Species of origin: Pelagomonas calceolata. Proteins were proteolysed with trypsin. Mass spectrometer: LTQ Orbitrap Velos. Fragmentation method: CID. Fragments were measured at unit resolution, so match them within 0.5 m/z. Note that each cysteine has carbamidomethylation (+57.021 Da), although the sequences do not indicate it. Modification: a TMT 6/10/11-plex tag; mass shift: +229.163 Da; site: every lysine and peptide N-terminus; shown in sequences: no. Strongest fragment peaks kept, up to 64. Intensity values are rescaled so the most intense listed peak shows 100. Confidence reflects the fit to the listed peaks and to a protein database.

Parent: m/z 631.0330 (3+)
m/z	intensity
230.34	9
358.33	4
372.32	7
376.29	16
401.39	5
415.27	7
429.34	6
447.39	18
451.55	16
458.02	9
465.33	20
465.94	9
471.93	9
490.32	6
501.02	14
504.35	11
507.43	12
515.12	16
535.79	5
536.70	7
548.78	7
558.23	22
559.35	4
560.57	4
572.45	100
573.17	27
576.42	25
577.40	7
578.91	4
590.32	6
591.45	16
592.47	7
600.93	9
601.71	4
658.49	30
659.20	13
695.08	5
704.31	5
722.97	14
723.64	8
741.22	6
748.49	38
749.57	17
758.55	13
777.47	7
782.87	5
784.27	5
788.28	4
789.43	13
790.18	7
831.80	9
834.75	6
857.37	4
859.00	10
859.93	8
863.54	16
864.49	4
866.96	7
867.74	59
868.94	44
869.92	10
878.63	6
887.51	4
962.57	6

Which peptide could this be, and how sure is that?
GKVWVDGDEAK (prob. 99%)

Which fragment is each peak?
572.45 [b6++], 748.49 [y5], 658.49 [b8++], 576.42 [y3], 465.33 [b4++], 447.39 [y2], 749.57 [y5 isotope], 376.29 [y1], 515.12 [b5++], 863.54 [y6], 722.97 [b9++], 758.55 [b10++], 600.93 [b7++], 577.40 [y3 isotope], 372.32 [b3++], 429.34 [y2-H2O], 962.57 [y7], 358.33 [y1-H2O], 864.49 [y6 isotope]

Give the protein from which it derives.
peptidylprolyl isomerase (PECAL_2P26580, A0A8J2WV36), residues 257 to 267.

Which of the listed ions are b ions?
b3, b4, b5, b6, b7, b8, b9 and b10.

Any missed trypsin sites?
1 in total, after K2.

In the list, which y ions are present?
y1, y2, y3, y5, y6 and y7.